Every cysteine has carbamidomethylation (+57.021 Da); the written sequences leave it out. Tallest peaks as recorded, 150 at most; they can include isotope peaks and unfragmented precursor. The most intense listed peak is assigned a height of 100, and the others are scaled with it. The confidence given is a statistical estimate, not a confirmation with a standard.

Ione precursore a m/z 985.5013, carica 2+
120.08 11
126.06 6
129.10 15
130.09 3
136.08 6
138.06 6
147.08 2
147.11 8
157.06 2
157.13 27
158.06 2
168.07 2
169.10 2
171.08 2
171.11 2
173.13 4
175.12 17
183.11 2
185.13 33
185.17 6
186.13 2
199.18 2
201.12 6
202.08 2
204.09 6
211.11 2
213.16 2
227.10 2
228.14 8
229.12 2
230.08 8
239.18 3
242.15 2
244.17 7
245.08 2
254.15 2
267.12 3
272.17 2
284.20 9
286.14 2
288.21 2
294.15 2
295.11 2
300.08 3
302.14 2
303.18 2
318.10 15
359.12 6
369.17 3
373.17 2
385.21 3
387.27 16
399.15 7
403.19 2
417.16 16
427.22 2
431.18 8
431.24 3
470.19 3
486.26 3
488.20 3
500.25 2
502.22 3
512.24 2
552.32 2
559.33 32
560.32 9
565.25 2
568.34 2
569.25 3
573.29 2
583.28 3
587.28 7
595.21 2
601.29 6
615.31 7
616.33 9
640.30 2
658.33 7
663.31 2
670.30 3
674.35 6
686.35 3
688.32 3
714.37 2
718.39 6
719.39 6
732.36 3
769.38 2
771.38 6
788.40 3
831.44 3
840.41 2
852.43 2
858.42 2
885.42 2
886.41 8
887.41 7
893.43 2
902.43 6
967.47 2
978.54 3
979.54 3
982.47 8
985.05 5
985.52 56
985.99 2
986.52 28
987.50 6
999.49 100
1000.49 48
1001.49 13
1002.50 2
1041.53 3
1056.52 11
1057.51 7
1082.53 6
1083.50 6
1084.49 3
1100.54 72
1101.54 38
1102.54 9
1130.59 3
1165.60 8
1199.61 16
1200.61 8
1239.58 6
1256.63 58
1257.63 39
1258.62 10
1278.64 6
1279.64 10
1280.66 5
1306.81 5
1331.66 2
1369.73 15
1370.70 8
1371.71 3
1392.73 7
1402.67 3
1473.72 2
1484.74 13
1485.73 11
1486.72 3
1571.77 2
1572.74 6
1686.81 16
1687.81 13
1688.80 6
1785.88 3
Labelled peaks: 175.12 y1 | 288.21 y2 | 387.27 y3 | 559.33 y5 | 674.35 y6 | 788.40 y7 | 902.43 y8 | 999.49 y9 | 500.25 y9++ | 1100.54 y10 | 1199.61 y11 | 1256.63 y12 | 1369.73 y13 | 1484.74 y14 | 1571.77 y15 | 1686.81 y16 | 1785.88 y17 | 893.43 y17++ | 185.13 b2 | 284.20 b3 | 486.26 b5 | 601.29 b6 | 714.37 b7 | 771.38 b8 | 885.42 y8-NH3 | 982.47 y9-NH3 | 1082.53 y10-H2O | 1083.50 y10-NH3 | 1239.58 y12-NH3 | 583.28 b6-H2O | 1165.60 b12-NH3 | 1278.64 b13-H2O | 1279.64 b13-NH3 | 157.13 a2 | 573.29 a6 | 171.11 int. LG | 173.13 int. VT-CO | 183.11 int. VT-H2O | 185.17 int. IV-CO | 201.12 int. VT | 202.08 int. ND-CO | 213.16 int. IV | 229.12 int. DL | 230.08 int. ND | 286.14 int. DLG | 300.08 int. N[+0.9840]SD-H2O | 302.14 int. VN[+0.9840]S | 318.10 int. N[+0.9840]SD | 373.17 int. SDLG | 385.21 int. DLGV | 417.16 int. VN[+0.9840]SD | 431.18 int. N[+0.9840]SDL | 186.13 b2 M+1 | 1000.49 y9 M+1 | 1001.49 y9 M+2 | 1002.50 y9 M+3 | 1101.54 y10 M+1 | 1102.54 y10 M+2 | 1200.61 y11 M+1 | 1257.63 y12 M+1 | 1687.81 y16 M+1
Putative peptide: AIVN[+0.9840]SDLGVTPNNDGDVIR
Reliability: probable
Other possibilities: none found
Modifications: deamidation on N4 | Elemental formula: C82H136N24O32 | Calculated monoisotopic mass: 1968.9752 Da | Error: +6.5 ppm | Bond coverage: 16 of 18 | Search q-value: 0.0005

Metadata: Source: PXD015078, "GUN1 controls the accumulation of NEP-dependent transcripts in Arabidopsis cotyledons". Taxonomy: Arabidopsis thaliana. Recorded for this sample: strain: Col-0; genotype: wild type; material: seedlings (cotyledons); treatment: lincomycin; time: 6 days after sowing; extract: soluble protein fraction. Digest: trypsin. Spectra from Q Exactive.